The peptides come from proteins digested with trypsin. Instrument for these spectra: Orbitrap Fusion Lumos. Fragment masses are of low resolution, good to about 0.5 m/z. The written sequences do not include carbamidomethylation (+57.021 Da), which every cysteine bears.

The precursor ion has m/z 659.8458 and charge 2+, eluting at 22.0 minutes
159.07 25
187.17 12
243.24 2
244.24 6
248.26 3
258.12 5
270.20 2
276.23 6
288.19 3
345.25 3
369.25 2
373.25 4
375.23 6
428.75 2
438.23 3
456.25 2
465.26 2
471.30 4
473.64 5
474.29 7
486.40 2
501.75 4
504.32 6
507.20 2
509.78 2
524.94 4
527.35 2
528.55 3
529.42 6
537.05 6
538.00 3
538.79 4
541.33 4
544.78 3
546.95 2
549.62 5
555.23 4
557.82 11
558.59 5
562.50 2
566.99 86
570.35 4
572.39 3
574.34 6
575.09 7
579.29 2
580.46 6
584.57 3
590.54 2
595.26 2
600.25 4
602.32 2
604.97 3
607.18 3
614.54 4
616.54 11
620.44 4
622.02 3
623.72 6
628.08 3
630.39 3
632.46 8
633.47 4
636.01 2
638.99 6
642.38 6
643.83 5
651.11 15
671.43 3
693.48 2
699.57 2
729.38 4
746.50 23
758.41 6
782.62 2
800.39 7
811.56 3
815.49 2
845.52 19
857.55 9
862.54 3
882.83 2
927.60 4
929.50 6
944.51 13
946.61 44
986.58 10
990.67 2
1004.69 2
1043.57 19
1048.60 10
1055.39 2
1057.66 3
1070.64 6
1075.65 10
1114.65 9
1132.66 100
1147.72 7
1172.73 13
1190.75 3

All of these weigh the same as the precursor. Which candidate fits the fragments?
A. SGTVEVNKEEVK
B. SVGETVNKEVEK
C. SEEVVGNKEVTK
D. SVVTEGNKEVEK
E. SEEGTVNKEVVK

Select B (SVGETVNKEVEK).

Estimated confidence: firm, 99%
Peak annotations: 276.23: y2 | 375.23: y3 | 504.32: y4 | 632.46: y5 | 746.50: y6 | 845.52: y7 | 946.61: y8 | 1075.65: y9 | 1132.66: y10 | 566.99: y10^2 | 616.54: y11^2 | 187.17: b2 | 244.24: b3 | 373.25: b4 | 474.29: b5 | 815.49: b8 | 944.51: b9 | 1043.57: b10 | 1172.73: b11 | 1057.66: y9-18 | 1114.65: y10-18 | 557.82: y10-18^2 | 456.25: b5-18 | 927.60: b9-17 | 159.07: a2 | 345.25: a4 | 651.11: p-18^2 | 633.47: y5 iso1